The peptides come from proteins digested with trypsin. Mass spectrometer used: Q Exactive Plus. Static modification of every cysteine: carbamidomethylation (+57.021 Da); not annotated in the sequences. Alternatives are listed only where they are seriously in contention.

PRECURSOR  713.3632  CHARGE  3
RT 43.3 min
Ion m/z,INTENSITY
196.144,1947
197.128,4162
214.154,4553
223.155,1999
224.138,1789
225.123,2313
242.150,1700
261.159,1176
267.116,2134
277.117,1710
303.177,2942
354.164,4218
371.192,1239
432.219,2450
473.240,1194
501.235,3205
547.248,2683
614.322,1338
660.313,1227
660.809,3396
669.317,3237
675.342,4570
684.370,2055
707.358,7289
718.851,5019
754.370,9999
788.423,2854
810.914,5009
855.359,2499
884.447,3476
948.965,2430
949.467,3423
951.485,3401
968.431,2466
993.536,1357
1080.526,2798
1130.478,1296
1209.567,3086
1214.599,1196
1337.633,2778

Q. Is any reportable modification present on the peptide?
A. No modifications to list.

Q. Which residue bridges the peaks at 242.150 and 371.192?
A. With a residue mass of 129.043, glutamate (E) matches the gap of 129.042.

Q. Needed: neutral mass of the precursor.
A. The expression (m/z − 1.00728) × 3 evaluates to 2137.068 Da.

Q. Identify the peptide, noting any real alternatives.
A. QLEFLAVQEEYIKDEQR 99%

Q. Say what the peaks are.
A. 303.177 -> y2 +QR | 432.219 -> y3 +E | 547.248 -> y4 +D | 675.342 -> y5 +K | 788.423 -> y6 +I | 951.485 -> y7 +Y | 1080.526 -> y8 +E | 1209.567 -> y9 +E | 1337.633 -> y10 +Q | 669.317 -> y10²⁺ | 718.851 -> y11²⁺ +V | 754.370 -> y12²⁺ +A | 810.914 -> y13²⁺ +L | 884.447 -> y14²⁺ +F | 948.965 -> y15²⁺ +E | 242.150 -> b2 +QL | 371.192 -> b3 +E | 660.313 -> y10-H2O²⁺ | 660.809 -> y10-NH3²⁺ | 224.138 -> b2-H2O | 225.123 -> b2-NH3 | 354.164 -> b3-NH3 | 501.235 -> b4-NH3 | 614.322 -> b5-NH3 | 684.370 -> b6-H2O | 214.154 -> a2 | 707.358 -> prec-H2O³⁺ | 261.159 -> internal FL | 277.117 -> internal EF | 949.467 -> y15²⁺ isotope

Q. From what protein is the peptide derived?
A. 26S proteasome regulatory subunit 6B (NEZAVI_LOCUS3231, A0A9P0H288), residues 47 to 63.